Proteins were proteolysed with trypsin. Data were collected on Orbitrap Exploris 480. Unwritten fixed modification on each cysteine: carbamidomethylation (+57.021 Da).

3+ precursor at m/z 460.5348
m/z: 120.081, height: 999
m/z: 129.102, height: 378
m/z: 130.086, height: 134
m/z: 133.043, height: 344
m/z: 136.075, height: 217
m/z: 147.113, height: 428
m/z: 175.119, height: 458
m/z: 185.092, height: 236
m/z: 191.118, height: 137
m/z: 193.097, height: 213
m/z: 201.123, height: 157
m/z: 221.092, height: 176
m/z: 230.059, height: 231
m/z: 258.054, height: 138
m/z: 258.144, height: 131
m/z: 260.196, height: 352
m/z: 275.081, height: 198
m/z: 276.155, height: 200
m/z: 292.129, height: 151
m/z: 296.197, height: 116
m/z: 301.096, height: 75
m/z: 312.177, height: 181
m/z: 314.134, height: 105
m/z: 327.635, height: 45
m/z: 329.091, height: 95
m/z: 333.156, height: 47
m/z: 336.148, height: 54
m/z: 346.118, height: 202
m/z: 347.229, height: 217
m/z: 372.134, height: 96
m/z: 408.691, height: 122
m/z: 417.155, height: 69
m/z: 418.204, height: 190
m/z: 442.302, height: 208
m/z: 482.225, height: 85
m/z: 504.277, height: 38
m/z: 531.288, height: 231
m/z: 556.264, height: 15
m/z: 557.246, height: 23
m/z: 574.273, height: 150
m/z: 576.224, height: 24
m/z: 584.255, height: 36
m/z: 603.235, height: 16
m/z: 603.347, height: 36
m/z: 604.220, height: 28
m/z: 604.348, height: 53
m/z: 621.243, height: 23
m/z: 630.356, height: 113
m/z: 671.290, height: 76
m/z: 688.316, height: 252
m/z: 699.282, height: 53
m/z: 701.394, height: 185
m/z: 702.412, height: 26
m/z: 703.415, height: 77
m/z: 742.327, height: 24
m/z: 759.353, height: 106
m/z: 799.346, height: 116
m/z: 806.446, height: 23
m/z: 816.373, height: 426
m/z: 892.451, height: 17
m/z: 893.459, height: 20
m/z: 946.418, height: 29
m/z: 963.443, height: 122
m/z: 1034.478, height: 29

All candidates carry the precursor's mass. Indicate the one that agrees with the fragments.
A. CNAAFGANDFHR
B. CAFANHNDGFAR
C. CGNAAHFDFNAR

Selected: A, CNAAFGANDFHR.

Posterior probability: 99%
Identified fragments:
120.081 F immonium
175.119 y1
816.373 y7
133.043 a1
688.316 y5
346.118 b3
275.081 b2
312.177 y2
574.273 y4
258.054 b2-NH3
963.443 y8
408.691 y7^2
799.346 y7-NH3
759.353 y6
329.091 b3-NH3
482.225 y8^2
671.290 y5-NH3
417.155 b4
336.148 y5-NH3^2
946.418 y8-NH3
1034.478 y9
604.220 b6-NH3
742.327 y6-NH3
557.246 y4-NH3
621.243 b6
556.264 y4-H2O